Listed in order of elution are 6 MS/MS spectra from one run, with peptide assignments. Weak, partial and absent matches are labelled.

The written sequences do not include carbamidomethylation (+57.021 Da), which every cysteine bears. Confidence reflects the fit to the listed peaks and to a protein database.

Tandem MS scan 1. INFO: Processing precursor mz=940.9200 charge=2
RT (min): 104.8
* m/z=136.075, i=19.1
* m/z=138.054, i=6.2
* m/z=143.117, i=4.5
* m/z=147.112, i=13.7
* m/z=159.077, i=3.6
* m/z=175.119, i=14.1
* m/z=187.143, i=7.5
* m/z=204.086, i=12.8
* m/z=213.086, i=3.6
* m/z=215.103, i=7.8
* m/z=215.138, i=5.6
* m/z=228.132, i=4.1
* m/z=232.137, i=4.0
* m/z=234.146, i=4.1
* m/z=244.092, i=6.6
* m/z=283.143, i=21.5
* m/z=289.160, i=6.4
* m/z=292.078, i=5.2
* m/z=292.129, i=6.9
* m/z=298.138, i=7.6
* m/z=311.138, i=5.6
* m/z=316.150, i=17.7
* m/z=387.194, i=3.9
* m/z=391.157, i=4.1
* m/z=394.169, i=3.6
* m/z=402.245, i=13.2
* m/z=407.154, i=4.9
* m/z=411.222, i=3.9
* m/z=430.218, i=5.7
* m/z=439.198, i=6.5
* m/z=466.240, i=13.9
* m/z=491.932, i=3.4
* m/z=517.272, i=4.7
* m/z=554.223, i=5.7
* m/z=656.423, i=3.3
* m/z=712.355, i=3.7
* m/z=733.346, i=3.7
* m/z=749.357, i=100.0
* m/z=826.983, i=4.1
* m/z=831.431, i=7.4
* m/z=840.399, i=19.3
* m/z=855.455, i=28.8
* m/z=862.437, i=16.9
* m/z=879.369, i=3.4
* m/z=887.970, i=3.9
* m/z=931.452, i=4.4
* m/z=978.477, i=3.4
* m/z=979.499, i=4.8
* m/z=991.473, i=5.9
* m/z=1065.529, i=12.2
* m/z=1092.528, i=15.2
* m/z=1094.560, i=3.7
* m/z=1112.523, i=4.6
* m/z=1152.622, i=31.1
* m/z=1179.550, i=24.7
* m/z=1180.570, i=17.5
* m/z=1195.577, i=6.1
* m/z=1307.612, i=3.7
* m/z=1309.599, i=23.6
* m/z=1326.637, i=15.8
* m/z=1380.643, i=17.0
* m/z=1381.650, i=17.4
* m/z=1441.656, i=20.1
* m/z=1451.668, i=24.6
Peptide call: FYQDFSTEIPADYQR with an M+1 precursor
Certainty: fairly high, 90%
Fragment ions:
imm Y 136.08
y(1) 175.12
int. QD 244.09
a(2) 283.14
int. YQ 292.13
b(2) 311.14
int. YQD 407.15
int. EIPA 411.22
b(3) 439.20
y(3) 466.24
b(4) 554.22
y(6) 749.36
y(7) 862.44
y(8) 991.47
y(9) 1092.53
y(10) 1179.55
y(11)-NH3 1309.60
y(11) 1326.64
y(12) 1441.66
Looks chimeric with: VDTIAADESFSQVDLGGR (2+, m/z 940.46): b(2) 215.10, y(3) 289.16, b(3) 316.15, y(4) 402.25, y(5) 517.27, y(8) 831.43, y(10) 1065.53, y(13) 1380.64, y(14) 1451.67

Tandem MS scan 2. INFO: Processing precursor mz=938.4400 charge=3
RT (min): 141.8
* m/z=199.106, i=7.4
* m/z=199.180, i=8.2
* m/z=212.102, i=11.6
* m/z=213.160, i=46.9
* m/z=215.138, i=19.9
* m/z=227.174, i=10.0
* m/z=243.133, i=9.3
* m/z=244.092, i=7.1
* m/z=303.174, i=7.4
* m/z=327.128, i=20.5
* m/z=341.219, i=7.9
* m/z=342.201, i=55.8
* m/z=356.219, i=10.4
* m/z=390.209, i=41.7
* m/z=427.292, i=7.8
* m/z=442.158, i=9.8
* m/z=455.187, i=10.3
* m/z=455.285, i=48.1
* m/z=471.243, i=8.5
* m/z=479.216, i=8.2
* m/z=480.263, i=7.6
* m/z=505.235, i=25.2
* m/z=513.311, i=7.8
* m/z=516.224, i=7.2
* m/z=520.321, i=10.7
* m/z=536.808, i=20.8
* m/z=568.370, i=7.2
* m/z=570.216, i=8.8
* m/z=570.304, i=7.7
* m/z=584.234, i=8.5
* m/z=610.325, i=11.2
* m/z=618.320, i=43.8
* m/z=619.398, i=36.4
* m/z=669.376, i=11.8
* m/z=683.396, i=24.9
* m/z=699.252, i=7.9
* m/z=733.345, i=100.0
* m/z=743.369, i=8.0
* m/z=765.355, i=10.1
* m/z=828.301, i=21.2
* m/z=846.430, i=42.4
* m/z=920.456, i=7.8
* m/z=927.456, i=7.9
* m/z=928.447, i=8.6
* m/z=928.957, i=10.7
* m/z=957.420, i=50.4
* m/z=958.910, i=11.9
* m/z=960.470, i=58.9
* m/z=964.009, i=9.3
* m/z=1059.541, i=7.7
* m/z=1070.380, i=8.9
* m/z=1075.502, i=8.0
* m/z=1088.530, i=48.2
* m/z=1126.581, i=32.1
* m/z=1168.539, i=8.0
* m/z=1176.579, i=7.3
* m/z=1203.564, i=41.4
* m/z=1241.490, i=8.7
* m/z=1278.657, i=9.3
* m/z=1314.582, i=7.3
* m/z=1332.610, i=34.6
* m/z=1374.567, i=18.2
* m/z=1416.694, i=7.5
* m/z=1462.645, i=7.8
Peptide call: VIELLDVDPNDQEEDGANIDLDSQR with an M+1 precursor
Certainty: very low, 35%
Alternative assignments: VIELLDVDPN(deam)DQEEDGANIDLDSQR, very low, 30%; VIELLDVDPNDQ(deam)EEDGANIDLDSQR, very low, 20%
Fragment ions for the first candidate:
int. LL-CO 199.18
int. PN 212.10
b(2) 213.16
int. IE-CO 215.14
int. LL 227.17
int. IE 243.13
int. DQ 244.09
y(2) 303.17
int. DPN 327.13
b(3) 342.20
int. IEL 356.22
y(3) 390.21
a(4) 427.29
int. DPND 442.16
int. PNDQ 455.19
b(4) 455.29
int. ELLD 471.24
y(4) 505.24
b(5) 568.37
y(5) 618.32
b(6) 683.40
y(6) 733.35
y(7) 846.43
y(8) 960.47
y(10) 1088.53
y(11) 1203.56
y(12)-H2O 1314.58
y(12) 1332.61

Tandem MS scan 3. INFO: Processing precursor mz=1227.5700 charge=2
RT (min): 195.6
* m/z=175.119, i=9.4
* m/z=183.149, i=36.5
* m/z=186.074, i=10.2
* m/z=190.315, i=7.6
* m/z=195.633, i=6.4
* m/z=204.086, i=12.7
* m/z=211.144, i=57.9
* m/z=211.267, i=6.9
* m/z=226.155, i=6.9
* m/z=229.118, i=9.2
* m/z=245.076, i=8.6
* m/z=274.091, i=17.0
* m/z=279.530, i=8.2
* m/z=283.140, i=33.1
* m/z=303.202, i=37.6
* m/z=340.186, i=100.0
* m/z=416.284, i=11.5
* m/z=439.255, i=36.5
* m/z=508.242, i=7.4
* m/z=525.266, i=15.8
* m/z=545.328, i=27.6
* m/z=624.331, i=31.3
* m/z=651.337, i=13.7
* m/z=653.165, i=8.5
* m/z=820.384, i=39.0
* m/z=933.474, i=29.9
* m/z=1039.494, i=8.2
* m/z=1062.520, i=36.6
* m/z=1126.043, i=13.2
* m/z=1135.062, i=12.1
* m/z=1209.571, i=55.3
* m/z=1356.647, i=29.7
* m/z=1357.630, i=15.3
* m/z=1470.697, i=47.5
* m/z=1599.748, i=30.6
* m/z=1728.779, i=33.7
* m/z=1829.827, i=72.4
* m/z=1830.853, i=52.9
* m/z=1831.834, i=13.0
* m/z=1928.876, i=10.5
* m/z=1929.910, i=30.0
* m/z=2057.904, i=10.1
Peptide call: NAPLEVTEENFFEICDELGVK with an M+1 precursor
Certainty: fairly high, 90%
Fragment ions:
int. PL-CO 183.15
int. PL 211.14
int. EV 229.12
int. DE 245.08
b(3) 283.14
y(3) 303.20
int. PLE 340.19
y(4) 416.28
int. PLEV 439.26
b(5)-NH3 508.24
b(5) 525.27
y(5) 545.33
b(6) 624.33
y(7) 820.38
y(8) 933.47
y(9) 1062.52
y(19)-NH3++ 1126.04
y(10) 1209.57
y(11) 1356.65
y(12) 1470.70
y(13) 1599.75
y(14) 1728.78
y(15) 1829.83
y(16) 1928.88
y(17) 2057.90

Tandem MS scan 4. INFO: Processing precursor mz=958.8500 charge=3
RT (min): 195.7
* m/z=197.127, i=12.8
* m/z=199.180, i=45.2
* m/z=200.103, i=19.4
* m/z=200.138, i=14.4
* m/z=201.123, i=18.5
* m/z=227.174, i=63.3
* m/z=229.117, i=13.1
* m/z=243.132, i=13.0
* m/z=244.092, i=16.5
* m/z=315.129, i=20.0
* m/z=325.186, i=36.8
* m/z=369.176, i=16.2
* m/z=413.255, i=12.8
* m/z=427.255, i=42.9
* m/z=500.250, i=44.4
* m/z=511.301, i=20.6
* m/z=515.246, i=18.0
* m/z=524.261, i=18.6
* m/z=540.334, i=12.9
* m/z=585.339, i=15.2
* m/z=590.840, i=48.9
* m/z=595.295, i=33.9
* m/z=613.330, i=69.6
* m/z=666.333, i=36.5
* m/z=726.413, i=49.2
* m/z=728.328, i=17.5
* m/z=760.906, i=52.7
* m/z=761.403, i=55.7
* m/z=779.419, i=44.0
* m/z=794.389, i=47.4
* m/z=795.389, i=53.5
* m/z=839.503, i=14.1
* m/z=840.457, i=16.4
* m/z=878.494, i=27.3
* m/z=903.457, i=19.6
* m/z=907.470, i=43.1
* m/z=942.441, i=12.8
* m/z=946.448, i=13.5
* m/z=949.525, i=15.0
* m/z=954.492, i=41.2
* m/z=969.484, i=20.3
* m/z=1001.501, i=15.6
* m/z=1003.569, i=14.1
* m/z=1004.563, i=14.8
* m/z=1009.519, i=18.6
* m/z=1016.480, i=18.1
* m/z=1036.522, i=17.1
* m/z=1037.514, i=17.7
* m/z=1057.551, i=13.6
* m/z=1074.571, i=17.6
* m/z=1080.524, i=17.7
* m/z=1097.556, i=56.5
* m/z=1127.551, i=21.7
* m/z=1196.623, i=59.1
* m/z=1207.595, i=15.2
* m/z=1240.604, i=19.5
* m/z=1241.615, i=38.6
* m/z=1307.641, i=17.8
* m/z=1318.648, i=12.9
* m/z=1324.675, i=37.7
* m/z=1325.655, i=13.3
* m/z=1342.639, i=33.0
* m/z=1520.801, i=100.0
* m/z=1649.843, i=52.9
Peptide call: LLAEWLIQTGVEPVQVQETVENHLK with an M+1 precursor
Certainty: fairly high, 90%
Fragment ions:
int. PV 197.13
a(2) 199.18
int. TV 201.12
b(2) 227.17
int. VE 229.12
int. EN 244.09
int. PVQ 325.19
int. WLI 413.26
b(4) 427.26
int. LAEW 500.25
y(4) 511.30
a(5) 585.34
b(5) 613.33
b(6) 726.41
y(13)++ 760.91
y(13)++ iso1 761.40
b(7) 839.50
y(7) 840.46
y(16)++ 903.46
y(8) 969.48
y(18)-NH3++ 1009.52
y(19)++ 1074.57
y(9)-NH3 1080.52
y(9) 1097.56
y(10) 1196.62
y(11)-NH3 1307.64
y(11) 1324.68
y(13) 1520.80
y(14) 1649.84

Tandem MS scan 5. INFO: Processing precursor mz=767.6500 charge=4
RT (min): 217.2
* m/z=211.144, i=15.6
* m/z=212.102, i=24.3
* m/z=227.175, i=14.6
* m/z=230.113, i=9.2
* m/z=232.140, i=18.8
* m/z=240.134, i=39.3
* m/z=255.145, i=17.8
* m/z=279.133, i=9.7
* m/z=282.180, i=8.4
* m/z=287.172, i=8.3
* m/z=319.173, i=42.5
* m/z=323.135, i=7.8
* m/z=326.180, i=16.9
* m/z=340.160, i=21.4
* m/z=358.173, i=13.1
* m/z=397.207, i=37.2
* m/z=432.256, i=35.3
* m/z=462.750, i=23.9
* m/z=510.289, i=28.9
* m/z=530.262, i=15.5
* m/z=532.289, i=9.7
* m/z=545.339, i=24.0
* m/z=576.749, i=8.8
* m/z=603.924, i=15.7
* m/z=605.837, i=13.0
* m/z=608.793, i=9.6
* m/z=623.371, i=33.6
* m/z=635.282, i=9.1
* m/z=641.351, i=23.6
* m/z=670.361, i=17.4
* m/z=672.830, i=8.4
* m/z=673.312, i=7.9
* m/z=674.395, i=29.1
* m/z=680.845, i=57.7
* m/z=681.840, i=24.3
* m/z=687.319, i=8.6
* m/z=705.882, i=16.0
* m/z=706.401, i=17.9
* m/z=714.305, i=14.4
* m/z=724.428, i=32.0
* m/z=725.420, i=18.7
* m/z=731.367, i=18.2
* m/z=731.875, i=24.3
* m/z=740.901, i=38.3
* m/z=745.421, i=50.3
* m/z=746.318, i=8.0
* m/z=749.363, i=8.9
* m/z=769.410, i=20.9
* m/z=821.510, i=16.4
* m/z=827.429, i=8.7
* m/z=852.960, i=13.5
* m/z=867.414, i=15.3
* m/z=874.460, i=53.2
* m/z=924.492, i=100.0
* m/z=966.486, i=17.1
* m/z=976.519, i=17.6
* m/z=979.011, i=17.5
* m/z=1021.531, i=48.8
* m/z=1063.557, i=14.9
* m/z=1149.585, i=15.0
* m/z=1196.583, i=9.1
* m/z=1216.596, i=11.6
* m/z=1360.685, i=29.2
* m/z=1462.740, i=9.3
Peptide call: ASVPDGFLSELTQ(deam)QLAQATGKPPQYIAVH
Certainty: low, 40%
Alternative assignments: ASVPDGFLSELTQQ(deam)LAQATGKPPQYIAVH, very low, 35%; ASVPDGFLSELTQQLAQATGKPPQYIAVH with an M+1 precursor, very low, 5%; ASVPDGFLSELTQQLAQ(deam)ATGKPPQYIAVH, very low, 5%
Fragment ions for the first candidate:
int. ATG-H2O 212.10
int. ATG 230.11
b(3)-H2O 240.13
y(2) 255.15
int. TGK 287.17
y(3) 326.18
int. QATG 358.17
y(8)++ 462.75
int. PDGFL 530.26
y(11)++ 605.84
y(12)++ 641.35
y(14)++ 740.90
y(7) 827.43
y(16)-NH3++ 852.96
y(8) 924.49
y(18)++ 976.52
b(21)-H2O++ 1063.56

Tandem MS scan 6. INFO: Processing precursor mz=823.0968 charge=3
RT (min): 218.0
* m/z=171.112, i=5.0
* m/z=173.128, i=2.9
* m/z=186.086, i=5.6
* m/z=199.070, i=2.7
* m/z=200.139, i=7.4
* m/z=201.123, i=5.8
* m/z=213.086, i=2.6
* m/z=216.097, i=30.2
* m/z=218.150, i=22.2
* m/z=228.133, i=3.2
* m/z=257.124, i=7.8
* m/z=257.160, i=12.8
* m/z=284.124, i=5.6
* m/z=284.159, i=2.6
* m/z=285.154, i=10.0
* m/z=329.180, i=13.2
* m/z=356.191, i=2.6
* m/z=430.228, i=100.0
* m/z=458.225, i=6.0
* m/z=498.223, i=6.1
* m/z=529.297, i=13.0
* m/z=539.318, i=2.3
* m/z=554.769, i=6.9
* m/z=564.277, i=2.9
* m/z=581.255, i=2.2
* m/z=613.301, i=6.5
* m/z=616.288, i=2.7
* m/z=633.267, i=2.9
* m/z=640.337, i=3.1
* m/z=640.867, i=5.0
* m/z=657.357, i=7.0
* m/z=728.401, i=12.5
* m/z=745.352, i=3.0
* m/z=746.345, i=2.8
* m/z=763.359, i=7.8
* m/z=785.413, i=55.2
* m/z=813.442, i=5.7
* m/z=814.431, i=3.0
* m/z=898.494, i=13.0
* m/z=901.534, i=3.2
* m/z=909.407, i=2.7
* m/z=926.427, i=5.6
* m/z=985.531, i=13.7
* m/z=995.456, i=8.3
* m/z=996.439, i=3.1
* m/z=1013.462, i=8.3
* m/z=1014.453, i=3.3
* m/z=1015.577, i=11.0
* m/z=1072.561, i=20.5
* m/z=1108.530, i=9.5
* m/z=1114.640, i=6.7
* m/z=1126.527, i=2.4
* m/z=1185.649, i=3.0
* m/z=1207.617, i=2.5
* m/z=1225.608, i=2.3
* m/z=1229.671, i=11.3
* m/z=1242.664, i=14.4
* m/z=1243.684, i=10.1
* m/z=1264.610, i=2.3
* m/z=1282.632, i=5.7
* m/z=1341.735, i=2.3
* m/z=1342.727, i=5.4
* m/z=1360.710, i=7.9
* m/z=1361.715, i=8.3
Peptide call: TNLESAFYSIVGLSSLGAQVPDAK
Certainty: high, 99%
Fragment ions:
int. GL 171.11
b(2)-NH3 199.07
y(2)-H2O 200.14
y(2)-NH3 201.12
int. PD 213.09
b(2) 216.10
y(2) 218.15
int. NL 228.13
int. GAQ 257.12
int. PDA 284.12
b(3) 329.18
y(7)-NH3++ 356.19
y(4) 430.23
b(4) 458.23
y(5) 529.30
b(6) 616.29
y(6)-NH3 640.34
y(6) 657.36
y(7) 728.40
b(7)-H2O 745.35
b(7)-NH3 746.35
b(7) 763.36
y(8) 785.41
y(9) 898.49
b(8)-NH3 909.41
b(8) 926.43
y(10) 985.53
b(9)-H2O 995.46
b(9)-NH3 996.44
b(9) 1013.46
y(11) 1072.56
b(10)-H2O 1108.53
b(10) 1126.53
y(12) 1185.65
b(11) 1225.61
y(13) 1242.66
b(12)-H2O 1264.61
b(12) 1282.63
y(14) 1341.74

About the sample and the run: Taxon: Homo sapiens. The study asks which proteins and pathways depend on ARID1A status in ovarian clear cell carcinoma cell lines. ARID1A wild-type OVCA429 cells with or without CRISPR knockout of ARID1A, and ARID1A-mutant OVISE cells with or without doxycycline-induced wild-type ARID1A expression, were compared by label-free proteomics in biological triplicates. Fragmentation method: HCD.